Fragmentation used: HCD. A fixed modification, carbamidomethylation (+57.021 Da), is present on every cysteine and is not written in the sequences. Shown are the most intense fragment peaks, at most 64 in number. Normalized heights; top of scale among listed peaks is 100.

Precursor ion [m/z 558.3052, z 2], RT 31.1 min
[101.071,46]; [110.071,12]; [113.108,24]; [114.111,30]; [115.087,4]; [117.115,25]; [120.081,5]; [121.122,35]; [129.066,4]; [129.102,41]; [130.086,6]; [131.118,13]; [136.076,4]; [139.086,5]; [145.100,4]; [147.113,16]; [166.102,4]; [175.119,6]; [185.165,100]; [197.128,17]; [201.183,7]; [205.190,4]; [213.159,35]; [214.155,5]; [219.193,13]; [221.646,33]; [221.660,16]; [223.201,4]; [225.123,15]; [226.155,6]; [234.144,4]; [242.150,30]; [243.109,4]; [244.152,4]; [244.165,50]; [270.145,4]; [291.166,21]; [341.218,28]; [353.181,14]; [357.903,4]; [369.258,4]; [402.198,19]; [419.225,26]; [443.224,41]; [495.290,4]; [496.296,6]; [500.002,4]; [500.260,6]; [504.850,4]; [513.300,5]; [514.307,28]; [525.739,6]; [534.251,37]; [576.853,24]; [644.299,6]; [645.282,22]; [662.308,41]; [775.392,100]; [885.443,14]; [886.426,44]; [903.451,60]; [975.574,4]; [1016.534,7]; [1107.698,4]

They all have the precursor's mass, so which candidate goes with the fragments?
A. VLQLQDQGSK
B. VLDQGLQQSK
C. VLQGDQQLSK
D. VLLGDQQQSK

Option A, VLQLQDQGSK. b and y ions matched to peaks: 11 for A, 5 for B, 7 for C and 5 for D.

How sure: 0.99
Fragment assignments: 147.113: y1 +K, 234.144: y2 +S, 291.166: y3 +G, 419.225: y4 +Q, 534.251: y5 +D, 662.308: y6 +Q, 775.392: y7 +L, 903.451: y8 +Q, 1016.534: y9 +L, 213.159: b2 +VL, 341.218: b3 +Q, 129.102: y1-H2O, 130.086: y1-NH3, 402.198: y4-NH3, 644.299: y6-H2O, 645.282: y6-NH3, 885.443: y8-H2O, 886.426: y8-NH3, 443.224: y8-H2O++, 500.260: y9-NH3++, 185.165: a2, 214.155: int. LQ-CO, 242.150: int. LQ, 101.071: immonium Q